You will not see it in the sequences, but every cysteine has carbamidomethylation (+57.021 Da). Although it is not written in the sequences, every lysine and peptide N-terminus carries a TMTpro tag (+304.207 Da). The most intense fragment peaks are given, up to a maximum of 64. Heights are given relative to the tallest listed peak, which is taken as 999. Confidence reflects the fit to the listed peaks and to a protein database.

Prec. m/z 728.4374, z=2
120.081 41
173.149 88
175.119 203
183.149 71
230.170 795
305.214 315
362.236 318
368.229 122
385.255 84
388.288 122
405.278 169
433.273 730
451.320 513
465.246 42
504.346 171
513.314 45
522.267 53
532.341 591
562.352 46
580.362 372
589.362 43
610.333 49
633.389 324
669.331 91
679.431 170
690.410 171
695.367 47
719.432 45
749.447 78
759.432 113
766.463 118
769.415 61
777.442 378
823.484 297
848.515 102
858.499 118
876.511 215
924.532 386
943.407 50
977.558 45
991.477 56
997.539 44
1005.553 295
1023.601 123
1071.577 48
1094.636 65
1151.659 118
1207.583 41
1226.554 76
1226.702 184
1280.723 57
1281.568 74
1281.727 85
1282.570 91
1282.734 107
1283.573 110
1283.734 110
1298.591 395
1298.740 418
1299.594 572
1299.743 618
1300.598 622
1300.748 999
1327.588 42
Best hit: GAVTGSVEK - secure, 99%
Modified residues: only the fixed ones | Intensity explained: 48% | Backbone bonds with an ion: 8 of 8 | Protein match: Perilipin-2 (PLIN2, Q99541) | Position in protein: 143-151 | Taxon: Homo sapiens | Order taken from the database: none
Explained peaks:
cleaved tag: 305.214
b1: 362.236
a2: 405.278
b2: 433.273
y1: 451.320
a3: 504.346
b3: 532.341
y2-H2O: 562.352
y2: 580.362
b4: 633.389
y3: 679.431
b5: 690.410
p-H2O(2+): 719.432
a6: 749.447
b6-H2O: 759.432
y4: 766.463
b6: 777.442
y5: 823.484
a7: 848.515
b7-H2O: 858.499
b7: 876.511
y6: 924.532
a8: 977.558
b8: 1005.553
y7: 1023.601
y8: 1094.636
Likely also present: CGFCNQPIR (2+, m/z 728.36): y1 175.119, y3 385.255, y4 513.314, b2 522.267, b3 669.331, b5 943.407, y8 991.477

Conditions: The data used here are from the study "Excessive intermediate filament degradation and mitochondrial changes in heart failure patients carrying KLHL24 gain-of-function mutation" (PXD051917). Species sampled: Homo sapiens. The study asks how a gain-of-function mutation in the ubiquitin ligase adaptor KLHL24 causes heart failure. It compares patient-derived induced pluripotent stem cell cardiomyocytes carrying the mutation with gene-repaired isogenic controls by TMT proteomics, and patient left ventricle tissue with control tissue by label-free proteomics. The protease here was trypsin. The instrument was Orbitrap Exploris 480, and the fragmentation method was HCD.